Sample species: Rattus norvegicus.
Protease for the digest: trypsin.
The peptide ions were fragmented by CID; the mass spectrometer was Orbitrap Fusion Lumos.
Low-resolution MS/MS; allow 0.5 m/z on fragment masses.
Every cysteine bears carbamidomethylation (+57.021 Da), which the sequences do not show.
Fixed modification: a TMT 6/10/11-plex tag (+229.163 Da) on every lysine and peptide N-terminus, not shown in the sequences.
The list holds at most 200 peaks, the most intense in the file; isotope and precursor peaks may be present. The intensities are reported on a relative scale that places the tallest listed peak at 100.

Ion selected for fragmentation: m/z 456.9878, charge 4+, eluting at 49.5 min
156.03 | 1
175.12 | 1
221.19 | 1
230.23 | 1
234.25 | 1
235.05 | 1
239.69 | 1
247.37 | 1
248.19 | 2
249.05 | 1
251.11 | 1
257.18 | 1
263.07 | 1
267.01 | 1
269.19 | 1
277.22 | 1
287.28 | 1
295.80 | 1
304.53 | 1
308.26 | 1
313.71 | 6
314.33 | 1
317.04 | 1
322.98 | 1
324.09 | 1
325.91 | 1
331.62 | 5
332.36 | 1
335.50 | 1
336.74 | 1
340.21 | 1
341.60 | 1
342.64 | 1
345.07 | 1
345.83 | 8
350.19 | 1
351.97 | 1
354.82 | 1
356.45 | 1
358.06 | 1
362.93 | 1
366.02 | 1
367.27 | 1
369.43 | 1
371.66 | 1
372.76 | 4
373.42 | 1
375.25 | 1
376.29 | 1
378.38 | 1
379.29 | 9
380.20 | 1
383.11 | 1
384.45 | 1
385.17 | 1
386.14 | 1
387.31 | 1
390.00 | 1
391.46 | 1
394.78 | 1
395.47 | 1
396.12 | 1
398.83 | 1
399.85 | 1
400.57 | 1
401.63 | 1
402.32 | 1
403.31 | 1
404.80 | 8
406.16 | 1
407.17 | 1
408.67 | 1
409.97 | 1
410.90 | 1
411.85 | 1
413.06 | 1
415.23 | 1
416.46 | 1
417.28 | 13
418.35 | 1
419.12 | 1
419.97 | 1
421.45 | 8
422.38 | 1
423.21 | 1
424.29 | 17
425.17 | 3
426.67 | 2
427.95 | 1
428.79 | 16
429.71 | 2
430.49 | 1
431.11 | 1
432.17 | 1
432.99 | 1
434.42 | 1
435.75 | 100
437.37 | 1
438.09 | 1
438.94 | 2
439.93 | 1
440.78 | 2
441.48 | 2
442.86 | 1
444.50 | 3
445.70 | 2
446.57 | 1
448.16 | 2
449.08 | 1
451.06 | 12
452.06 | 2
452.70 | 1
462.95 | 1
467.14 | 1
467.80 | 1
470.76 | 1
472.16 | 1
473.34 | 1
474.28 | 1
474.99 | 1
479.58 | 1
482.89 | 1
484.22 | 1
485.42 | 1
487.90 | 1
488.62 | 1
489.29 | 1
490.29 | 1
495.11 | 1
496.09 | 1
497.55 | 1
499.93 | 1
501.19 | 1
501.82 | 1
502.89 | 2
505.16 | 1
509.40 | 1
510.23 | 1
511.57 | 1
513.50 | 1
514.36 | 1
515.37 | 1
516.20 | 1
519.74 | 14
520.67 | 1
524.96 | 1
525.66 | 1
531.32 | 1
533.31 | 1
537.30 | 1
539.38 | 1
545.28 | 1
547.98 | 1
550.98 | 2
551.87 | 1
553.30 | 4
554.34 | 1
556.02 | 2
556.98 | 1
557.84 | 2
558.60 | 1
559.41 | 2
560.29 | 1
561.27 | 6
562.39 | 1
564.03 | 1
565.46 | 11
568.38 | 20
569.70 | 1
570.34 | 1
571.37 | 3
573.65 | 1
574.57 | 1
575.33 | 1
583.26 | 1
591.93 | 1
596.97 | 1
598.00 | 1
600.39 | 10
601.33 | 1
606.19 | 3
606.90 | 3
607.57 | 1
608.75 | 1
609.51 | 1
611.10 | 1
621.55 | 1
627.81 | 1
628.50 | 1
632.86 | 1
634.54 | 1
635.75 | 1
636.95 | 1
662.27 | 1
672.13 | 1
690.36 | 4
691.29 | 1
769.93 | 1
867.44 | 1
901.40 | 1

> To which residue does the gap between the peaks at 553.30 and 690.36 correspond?
The observed gap, 137.06, agrees with the residue mass of histidine (H), 137.06.

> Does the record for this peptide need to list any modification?
No modification to report.

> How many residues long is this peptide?
Residues: 11.

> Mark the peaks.
313.71 y3^2, 451.06 y5^2, 568.38 y7^2, 379.29 y7^3, 424.29 b2, 553.30 b3, 690.36 b4, 345.83 b4^2, 600.39 b8^2, 565.46 b10^3, 519.74 y6^2 or b9^3, 425.17 b2+i, 554.34 b3+i, 691.29 b4+i

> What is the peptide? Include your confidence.
GHEHPHCDKHL
Match confidence: 0.99

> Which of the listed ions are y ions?
y3, y5 and y7.